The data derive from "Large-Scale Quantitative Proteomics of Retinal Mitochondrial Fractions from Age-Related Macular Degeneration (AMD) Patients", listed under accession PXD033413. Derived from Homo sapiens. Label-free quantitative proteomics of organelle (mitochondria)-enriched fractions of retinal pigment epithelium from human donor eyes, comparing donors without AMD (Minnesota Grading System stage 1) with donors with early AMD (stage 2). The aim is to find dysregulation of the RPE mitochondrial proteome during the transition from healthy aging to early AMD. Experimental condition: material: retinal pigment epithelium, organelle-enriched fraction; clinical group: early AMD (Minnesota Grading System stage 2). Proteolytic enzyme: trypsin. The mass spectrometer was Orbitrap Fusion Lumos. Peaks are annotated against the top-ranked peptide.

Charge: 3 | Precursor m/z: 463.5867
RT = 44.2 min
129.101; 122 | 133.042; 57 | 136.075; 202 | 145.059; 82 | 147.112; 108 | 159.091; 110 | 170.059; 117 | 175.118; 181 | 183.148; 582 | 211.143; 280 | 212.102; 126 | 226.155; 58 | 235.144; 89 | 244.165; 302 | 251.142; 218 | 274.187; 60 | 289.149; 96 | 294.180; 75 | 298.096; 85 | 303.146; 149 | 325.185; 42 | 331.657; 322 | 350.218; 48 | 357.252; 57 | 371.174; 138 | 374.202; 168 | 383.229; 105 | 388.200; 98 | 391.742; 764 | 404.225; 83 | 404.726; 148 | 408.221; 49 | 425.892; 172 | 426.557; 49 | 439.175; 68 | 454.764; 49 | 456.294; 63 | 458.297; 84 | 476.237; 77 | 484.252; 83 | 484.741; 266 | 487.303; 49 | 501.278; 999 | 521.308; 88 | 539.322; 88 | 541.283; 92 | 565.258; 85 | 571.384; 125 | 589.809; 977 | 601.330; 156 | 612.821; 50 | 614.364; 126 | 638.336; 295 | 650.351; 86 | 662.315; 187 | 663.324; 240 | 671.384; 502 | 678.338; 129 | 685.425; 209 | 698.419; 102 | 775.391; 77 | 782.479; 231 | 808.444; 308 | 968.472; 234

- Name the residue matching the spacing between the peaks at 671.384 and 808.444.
  The difference is 137.060, which corresponds to histidine (H), residue mass 137.059.

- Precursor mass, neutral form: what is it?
  1387.738 Da = 3 × (m/z − 1.00728).

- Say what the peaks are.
  y(1) +R at 175.12, y(3) +TQ at 404.23, y(4) +P at 501.28, y(4)^2 at 251.14, y(5) +L at 614.36, y(6) +G at 671.38, y(7) +H at 808.44, y(7)^2 at 404.73, y(8) +C[Carbamidomethyl] at 968.47, y(8)^2 at 484.74, y(9)^2 +L at 541.28, y(10)^2 +P at 589.81, y(11)^2 +P at 638.34, y(11)^3 at 425.89, b(2) +LP at 211.14, b(7) at 775.39, b(7)^2 at 388.20, y(4)-NH3 at 484.25, a(2) at 183.15, int(C[Carbamidomethyl]H) at 298.10, int(PLC[Carbamidomethyl]) at 371.17, int(PLC[Carbamidomethyl]HG) at 565.26, int(PLC[Carbamidomethyl]HGL) at 678.34, immonium C(cam) at 133.04

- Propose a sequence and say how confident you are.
  LPPLC[Carbamidomethyl]HGLPTQR (confidence 99%)
Probable second peptide in the scan: GSPNLTLPK (2+, m/z 463.77): b(2) at 145.06, y(1) at 147.11, y(2) at 244.17, y(3) at 357.25, y(4) at 458.30, y(5) at 571.38, y(6) at 685.43, y(7) at 782.48